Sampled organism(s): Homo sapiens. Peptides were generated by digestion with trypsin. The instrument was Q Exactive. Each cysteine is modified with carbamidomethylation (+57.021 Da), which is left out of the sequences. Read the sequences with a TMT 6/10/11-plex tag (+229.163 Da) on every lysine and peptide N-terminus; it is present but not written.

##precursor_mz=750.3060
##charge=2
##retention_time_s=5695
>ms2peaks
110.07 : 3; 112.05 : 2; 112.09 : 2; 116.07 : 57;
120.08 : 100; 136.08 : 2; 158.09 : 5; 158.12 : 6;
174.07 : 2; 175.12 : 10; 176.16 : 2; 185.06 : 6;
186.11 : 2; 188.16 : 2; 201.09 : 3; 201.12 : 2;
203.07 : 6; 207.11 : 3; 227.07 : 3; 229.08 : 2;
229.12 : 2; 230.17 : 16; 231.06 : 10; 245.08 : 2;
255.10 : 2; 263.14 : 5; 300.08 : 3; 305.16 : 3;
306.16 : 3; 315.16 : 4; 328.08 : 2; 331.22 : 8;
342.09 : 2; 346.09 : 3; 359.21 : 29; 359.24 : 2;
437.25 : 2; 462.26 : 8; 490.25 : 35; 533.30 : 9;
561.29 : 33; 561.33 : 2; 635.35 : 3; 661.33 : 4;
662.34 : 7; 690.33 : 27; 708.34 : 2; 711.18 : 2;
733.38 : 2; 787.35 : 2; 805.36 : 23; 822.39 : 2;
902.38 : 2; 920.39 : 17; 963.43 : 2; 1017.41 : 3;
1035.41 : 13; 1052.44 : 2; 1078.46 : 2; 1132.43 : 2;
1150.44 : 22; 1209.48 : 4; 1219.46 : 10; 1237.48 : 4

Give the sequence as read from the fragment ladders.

The precursor appears at m/z 750.3060 with charge 2+; its neutral mass is 1498.597 Da.

Series: b; read from: N-terminus; start: a proton (1.007):
b1 359.21: +358.20 = E with the terminal +229.16
b2 490.25: +131.04 = M
b3 561.29: +71.04 = A
b4 690.33: +129.04 = E
b5 805.36: +115.03 = D
b6 920.39: +115.03 = D
b7 1035.41: +115.02 = D
b8 1150.44: +115.03 = D
b9 1237.48: +87.04 = S
Interval from the last b ion to the full peptide (MH+ less H2O): 244.11 = a gap consistent with F + P, or L/I + M

What the steps support is EMAEDDDDS[244.11]; they leave the rest open.

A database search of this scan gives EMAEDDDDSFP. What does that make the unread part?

244.11: FP, 244.121 by calculation
Total: 1498.597 Da calculated, 1498.597 Da from the precursor.

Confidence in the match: high
Fragment ions:
116.07	y1
120.08	imm F
185.06	internal-DS-H2O
201.09	internal-AE
203.07	internal-DS
227.07	internal-ED-H2O
230.17	whole tag
231.06	internal-DD
245.08	internal-ED
263.14	y2
331.22	a1
346.09	internal-DDD
359.21	b1
462.26	a2
490.25	b2
533.30	a3
561.29	b3
662.34	a4
690.33	b4
787.35	b5-H2O
805.36	b5
902.38	b6-H2O
920.39	b6
1017.41	b7-H2O
1035.41	b7
1132.43	b8-H2O
1150.44	b8
1209.48	a9
1219.46	b9-H2O
1237.48	b9